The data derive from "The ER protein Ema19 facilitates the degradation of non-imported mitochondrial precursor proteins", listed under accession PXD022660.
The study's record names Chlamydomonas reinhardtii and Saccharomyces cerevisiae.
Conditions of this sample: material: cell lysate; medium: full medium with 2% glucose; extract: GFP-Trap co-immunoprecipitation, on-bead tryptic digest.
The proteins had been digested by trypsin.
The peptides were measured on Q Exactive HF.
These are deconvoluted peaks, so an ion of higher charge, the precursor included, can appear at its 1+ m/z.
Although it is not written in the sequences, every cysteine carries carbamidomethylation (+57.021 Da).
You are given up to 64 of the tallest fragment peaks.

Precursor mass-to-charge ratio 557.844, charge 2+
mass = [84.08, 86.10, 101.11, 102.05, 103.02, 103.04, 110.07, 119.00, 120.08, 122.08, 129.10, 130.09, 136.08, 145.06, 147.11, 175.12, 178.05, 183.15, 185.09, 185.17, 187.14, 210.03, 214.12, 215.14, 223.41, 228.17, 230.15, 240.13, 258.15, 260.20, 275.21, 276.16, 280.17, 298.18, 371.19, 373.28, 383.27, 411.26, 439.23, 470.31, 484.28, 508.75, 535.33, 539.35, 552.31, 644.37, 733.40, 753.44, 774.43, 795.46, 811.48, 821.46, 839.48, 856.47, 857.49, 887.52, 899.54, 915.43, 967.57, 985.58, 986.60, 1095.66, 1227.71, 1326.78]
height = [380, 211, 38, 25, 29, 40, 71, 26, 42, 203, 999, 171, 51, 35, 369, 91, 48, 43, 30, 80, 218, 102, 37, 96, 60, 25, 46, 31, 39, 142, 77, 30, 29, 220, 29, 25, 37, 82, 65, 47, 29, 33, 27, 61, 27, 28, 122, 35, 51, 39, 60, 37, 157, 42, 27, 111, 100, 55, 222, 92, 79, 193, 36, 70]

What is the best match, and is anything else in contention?
- KVIEQLKEK [very strong]

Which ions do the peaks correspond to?
- 147.11: y1
- 774.43: y6
- 887.52: y7
- 986.60: y8
- 228.17: b2
- 129.10: y1-H2O
- 130.09: y1-NH3
- 258.15: y2-H2O
- 101.11: a1
- 84.08: immonium K-NH3
- 86.10: immonium L/I
- 102.05: immonium E

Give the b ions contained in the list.
b2.

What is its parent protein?
Valine--tRNA ligase, mitochondrial (VAS1, P07806, Saccharomyces cerevisiae), residues 485 to 493.

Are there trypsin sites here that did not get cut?
Count: 2. Location: after K1 and K7.

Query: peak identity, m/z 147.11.
m/z 147.11 corresponds to y1, i.e. the last residue (K), charge 1+.